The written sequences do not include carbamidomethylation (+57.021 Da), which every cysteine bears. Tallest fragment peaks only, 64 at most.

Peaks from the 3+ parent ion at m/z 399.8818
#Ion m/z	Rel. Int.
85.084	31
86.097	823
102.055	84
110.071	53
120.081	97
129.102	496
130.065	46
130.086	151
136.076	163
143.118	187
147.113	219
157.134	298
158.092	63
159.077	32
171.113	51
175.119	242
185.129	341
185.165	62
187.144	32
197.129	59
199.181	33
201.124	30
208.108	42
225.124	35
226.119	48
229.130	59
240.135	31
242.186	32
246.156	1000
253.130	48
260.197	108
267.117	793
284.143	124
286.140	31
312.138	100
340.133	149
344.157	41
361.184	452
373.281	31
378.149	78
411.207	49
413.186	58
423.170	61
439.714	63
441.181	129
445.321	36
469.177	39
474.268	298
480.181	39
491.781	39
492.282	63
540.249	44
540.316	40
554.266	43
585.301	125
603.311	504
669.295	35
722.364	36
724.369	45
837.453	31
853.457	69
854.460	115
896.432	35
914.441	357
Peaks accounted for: no assignments
What it could be: not identified
Precursor neutral mass: 1196.624 Da

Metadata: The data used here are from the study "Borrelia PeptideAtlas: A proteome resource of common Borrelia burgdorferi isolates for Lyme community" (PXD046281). Biological source: Borreliella burgdorferi. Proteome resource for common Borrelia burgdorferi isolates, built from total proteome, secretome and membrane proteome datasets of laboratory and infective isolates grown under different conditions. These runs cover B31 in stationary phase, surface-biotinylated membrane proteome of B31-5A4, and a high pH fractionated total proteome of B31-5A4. Sample conditions: run type: fraction series; strain: B31-5A4; extract: total proteome, high pH reversed-phase fractionation; fraction: fraction 3.